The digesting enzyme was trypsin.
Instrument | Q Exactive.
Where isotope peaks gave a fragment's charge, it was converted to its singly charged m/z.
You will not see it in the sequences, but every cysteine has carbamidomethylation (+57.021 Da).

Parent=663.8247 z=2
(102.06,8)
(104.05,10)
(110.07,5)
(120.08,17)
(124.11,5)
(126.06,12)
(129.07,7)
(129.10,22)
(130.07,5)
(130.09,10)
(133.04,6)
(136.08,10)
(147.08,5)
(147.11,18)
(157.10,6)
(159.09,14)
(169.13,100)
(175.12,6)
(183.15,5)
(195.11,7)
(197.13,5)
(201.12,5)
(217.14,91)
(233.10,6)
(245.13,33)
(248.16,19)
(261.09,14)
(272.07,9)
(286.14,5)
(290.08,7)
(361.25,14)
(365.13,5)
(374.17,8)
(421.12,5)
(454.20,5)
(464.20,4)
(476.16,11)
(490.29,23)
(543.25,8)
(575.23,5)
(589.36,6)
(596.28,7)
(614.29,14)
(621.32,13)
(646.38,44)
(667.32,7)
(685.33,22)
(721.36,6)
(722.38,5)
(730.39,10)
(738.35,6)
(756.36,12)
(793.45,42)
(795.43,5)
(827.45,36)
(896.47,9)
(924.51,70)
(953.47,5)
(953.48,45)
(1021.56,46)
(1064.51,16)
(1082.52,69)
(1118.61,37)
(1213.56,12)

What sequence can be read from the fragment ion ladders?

Precursor (2+) at m/z 663.8247: neutral mass 1325.635 Da.

y ions in order from the C-terminus, measured from water plus a proton (19.018):
y1 147.11: +128.09 = K
y2 248.16: +101.05 = T
y3 361.25: +113.09 = L/I
y4 490.29: +129.04 = E
y5 589.36: +99.07 = V
y6 646.38: +57.02 = G
y7 793.45: +147.07 = F
y8 953.48: +160.03 = C(+57.02)
y9 1082.52: +129.04 = E
y10 1213.56: +131.04 = M
Spacing between the final y ion and MH+: 113.08 = L/I

The b series goes from the N-terminus, and its starting value is a proton (1.007):
b2 245.13: +244.12 = tentatively F + P, or L/I + M, order unknown
b3 374.17: +129.04 = E

Matched peptide: LMECFGVELTK. Calculated mass: 1325.636 Da. These steps cannot tell L from I.

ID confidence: firm
Annotation: imm. E = 102.06; imm. M = 104.05; imm. F = 120.08; y(1)-H2O = 129.10; y(1)-NH3 = 130.09; imm. C(cam) = 133.04; y(1) = 147.11; int GV = 157.10; a(2) = 217.14; int ME-CO = 233.10; b(2) = 245.13; y(2) = 248.16; int ME = 261.09; int EC-H2O = 272.07; int GVE = 286.14; int EC = 290.08; y(3) = 361.25; int CFG = 365.13; b(3) = 374.17; int MEC = 421.12; int CFGV = 464.20; y(4) = 490.29; y(5) = 589.36; y(6) = 646.38; y(7) = 793.45; y(8) = 953.48; y(9)-H2O = 1064.51; y(9) = 1082.52; y(10) = 1213.56